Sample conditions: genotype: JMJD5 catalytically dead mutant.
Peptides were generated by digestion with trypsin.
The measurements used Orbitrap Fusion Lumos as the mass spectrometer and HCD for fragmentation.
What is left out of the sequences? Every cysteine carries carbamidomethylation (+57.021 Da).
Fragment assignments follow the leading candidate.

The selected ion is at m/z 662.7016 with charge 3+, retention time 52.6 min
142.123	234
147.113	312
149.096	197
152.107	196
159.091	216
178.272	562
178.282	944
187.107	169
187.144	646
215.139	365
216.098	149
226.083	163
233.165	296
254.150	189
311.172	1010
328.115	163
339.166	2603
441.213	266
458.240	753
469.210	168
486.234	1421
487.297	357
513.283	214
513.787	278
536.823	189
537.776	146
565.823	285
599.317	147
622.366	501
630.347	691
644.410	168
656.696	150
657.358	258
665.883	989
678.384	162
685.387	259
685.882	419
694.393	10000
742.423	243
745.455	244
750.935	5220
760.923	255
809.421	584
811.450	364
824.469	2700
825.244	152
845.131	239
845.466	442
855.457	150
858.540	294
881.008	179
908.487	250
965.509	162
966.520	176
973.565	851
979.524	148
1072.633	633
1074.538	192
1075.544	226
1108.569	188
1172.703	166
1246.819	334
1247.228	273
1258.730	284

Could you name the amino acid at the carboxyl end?
Lysine [K].

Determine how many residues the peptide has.
Number of residues: 17.

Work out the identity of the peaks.
mz,ion
694.393,y12 2+
750.935,y13 2+
824.469,y14 2+
339.166,b3
486.234,b4
311.172,a3
665.883,y11 2+
458.240,a4
187.144,internal LT-CO
622.366,y10 2+
685.882,y12-NH3 2+
215.139,internal LT
487.297,y4
147.113,y1
565.823,y9 2+
685.387,y12-H2O 2+
657.358,b12 2+
742.423,y13-NH3 2+
159.091,immonium W
881.008,y15 2+
469.210,b4-NH3
226.083,b2
656.696,p-H2O 3+
599.317,b5

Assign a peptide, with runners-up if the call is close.
(-17.03)-QNLFLGSLTSRLWPRSK
Conf.: 0.99

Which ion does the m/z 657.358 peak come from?
m/z 657.358 is labelled b12 2+, which refers to the first 12 residues (QNLFLGSLTSRL), charge 2+.